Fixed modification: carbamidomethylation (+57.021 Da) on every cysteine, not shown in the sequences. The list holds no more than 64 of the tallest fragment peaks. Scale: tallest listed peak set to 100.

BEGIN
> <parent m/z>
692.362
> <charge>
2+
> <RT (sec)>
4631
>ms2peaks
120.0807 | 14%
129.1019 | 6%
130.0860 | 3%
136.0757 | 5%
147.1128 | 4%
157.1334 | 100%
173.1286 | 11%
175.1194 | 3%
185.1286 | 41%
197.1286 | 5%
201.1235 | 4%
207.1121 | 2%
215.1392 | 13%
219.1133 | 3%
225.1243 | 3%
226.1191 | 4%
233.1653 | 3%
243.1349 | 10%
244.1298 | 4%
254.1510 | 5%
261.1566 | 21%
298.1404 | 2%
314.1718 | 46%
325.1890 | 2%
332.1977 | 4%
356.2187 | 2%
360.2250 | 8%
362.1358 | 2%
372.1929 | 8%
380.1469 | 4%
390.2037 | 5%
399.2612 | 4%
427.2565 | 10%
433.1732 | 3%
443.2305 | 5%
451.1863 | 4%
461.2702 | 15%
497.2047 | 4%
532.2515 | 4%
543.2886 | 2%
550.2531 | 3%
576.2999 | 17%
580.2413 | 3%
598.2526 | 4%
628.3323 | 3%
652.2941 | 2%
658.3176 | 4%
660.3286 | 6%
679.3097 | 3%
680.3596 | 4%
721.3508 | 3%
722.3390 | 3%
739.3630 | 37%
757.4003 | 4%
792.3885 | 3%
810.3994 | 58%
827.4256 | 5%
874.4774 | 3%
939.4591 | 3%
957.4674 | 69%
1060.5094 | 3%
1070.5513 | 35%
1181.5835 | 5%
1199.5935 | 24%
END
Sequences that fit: {"AIELFAYDTVNK": 0.99}
Intensity explained: 88%
Bond coverage: 10 of 11
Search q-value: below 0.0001
Precursor neutral mass: 1382.709 Da
Order taken from the database: A1-I2
Peak labels: 147.1128 is y1, 261.1566 is y2, 360.2250 is y3, 461.2702 is y4, 576.2999 is y5, 739.3630 is y6, 810.3994 is y7, 957.4674 is y8, 1070.5513 is y9, 1199.5935 is y10, 185.1286 is b2, 314.1718 is b3, 427.2565 is b4, 129.1019 is y1-H2O, 130.0860 is y1-NH3, 244.1298 is y2-NH3, 721.3508 is y6-H2O, 722.3390 is y6-NH3, 792.3885 is y7-H2O, 939.4591 is y8-H2O, 1181.5835 is y10-H2O, 157.1334 is a2, 399.2612 is a4, 173.1286 is int. TV-CO, 201.1235 is int. TV, 215.1392 is int. IE-CO, 219.1133 is int. FA, 225.1243 is int. IE-H2O, 243.1349 is int. IE, 332.1977 is int. LFA, 356.2187 is int. IEL, 362.1358 is int. YDT-H2O, 372.1929 is int. ELF-H2O, 380.1469 is int. YDT, 390.2037 is int. ELF, 451.1863 is int. AYDT, 497.2047 is int. FAYD, 120.0807 is imm F, 136.0757 is imm Y

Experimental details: The biological material was derived from Lathyrus oleraceus. The sample: material: chloroplast membrane fraction; extract: sucrose gradient membrane fraction, in-gel tryptic digest. Peptides were produced with trypsin as the protease. Instrument = Orbitrap Eclipse.